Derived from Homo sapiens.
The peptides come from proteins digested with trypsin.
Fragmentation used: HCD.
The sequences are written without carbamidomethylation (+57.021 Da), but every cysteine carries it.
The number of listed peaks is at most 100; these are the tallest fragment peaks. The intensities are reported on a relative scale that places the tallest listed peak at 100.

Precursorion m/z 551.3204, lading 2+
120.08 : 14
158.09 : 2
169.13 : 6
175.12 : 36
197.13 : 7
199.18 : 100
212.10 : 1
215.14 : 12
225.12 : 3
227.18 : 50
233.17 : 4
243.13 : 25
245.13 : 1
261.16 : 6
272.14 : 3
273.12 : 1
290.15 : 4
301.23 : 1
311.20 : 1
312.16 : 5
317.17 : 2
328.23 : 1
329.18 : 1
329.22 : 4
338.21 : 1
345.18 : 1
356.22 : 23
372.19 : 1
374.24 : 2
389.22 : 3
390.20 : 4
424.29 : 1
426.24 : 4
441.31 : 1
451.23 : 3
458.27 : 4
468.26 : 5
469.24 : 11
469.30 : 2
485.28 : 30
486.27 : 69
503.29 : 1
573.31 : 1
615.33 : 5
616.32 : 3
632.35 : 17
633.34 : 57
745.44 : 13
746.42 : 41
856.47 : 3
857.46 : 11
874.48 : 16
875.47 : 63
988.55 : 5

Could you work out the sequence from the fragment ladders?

Given a precursor m/z of 551.3204 and a charge of 2+, the neutral mass equals 1100.626 Da.

y series, read from the C-terminus, beginning at water plus a proton (19.018):
y1 175.12: +156.10 = R
y2 290.15: +115.03 = a mass that would fit D
y3 389.22: +99.07 = V
y4 486.27: +97.05 = P
y5 633.34: +147.07 = F
y6 746.42: +113.08 = L/I
y7 875.47: +129.05 = E
y8 988.55: +113.08 = L/I
Step from the final y ion to the whole peptide (MH+): 113.08 = L/I

Start at 1.007 (a proton) and follow the b series from the N-terminus:
b2 227.18: +226.17 = a mass that would fit L/I + L/I
b3 356.22: +129.04 = E
b4 469.30: +113.08 = L/I

Together the steps give LLELFPV[115.03 Da]R, with each open stretch written as its mass. Mass does not tell L from I, so L stands for either.

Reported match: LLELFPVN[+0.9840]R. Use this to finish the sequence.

N[+0.9840] weighs 115.027, for the gap of 115.03.
Total: 1100.623 Da calculated, 1100.626 Da from the precursor.

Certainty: 99%
Assigned peaks:
- imm F, 120.08
- y1-NH3, 158.09
- int PV-CO, 169.13
- y1, 175.12
- int PV, 197.13
- a2, 199.18
- int LE-CO, 215.14
- int LE-H2O, 225.12
- b2, 227.18
- int LF-CO, 233.17
- int LE, 243.13
- int FP, 245.13
- int LF, 261.16
- y2-H2O, 272.14
- y2-NH3, 273.12
- y2, 290.15
- int PVN[+0.9840], 312.16
- y5++, 317.17
- a3, 328.23
- b3-H2O, 338.21
- b3, 356.22
- y3-NH3, 372.19
- y3, 389.22
- int ELF, 390.20
- a4, 441.31
- y4-H2O, 468.26
- y4-NH3, 469.24
- b4, 469.30
- y4, 486.27
- int LELF, 503.29
- y5, 633.34
- y6, 746.42
- y7-H2O, 857.46
- y7, 875.47
- y8, 988.55